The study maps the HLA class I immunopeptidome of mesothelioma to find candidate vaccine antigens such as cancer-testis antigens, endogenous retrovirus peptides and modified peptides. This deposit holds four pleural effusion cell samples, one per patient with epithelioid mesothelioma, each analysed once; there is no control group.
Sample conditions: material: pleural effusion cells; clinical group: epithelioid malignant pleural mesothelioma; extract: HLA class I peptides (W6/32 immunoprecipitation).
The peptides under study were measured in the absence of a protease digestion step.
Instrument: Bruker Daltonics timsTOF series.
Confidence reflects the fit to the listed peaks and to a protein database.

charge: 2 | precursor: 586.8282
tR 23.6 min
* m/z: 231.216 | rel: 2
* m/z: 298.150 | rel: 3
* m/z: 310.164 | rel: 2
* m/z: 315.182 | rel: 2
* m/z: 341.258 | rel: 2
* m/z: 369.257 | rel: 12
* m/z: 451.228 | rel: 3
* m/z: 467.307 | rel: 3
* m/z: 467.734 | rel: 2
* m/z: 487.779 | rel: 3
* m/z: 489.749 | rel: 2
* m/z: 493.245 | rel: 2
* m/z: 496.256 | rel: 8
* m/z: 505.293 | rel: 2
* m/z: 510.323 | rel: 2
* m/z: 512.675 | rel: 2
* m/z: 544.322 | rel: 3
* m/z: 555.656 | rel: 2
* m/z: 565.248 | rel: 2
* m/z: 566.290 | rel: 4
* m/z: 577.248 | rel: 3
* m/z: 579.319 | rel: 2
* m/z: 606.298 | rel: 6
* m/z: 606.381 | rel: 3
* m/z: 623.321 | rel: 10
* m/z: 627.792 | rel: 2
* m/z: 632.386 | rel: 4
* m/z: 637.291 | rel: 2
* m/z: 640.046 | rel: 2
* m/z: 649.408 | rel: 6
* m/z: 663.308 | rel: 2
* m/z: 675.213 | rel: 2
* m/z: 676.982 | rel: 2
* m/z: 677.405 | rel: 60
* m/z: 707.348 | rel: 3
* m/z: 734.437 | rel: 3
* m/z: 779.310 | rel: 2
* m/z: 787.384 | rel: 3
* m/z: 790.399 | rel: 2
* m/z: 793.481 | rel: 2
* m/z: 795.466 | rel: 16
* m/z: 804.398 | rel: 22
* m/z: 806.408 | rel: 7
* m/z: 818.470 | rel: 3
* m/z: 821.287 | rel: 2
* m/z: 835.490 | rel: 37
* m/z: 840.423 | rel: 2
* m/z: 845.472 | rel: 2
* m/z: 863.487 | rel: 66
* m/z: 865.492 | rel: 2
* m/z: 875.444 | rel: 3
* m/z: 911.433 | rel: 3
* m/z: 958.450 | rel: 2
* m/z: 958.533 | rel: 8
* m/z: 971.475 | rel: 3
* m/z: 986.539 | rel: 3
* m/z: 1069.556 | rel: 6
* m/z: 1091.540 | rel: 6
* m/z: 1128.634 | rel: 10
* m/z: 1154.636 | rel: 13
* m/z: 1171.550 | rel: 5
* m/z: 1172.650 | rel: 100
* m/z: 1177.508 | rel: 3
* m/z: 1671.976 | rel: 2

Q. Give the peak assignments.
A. y3 +WKY = 496.256, y5 +PN = 707.348, y6 +P = 804.398, b3 +RVL = 369.257, b6 +PPN = 677.405, b7 +W = 863.487, y6-NH3 = 787.384, b7-H2O = 845.472, b8-NH3++ = 487.779, a3 = 341.258, a6 = 649.408, a7 = 835.490, precursor = 1172.650, PPNWK internal = 623.321

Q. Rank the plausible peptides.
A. RVLPPNWKY
Assignment confidence: 99%
Other contenders: n/a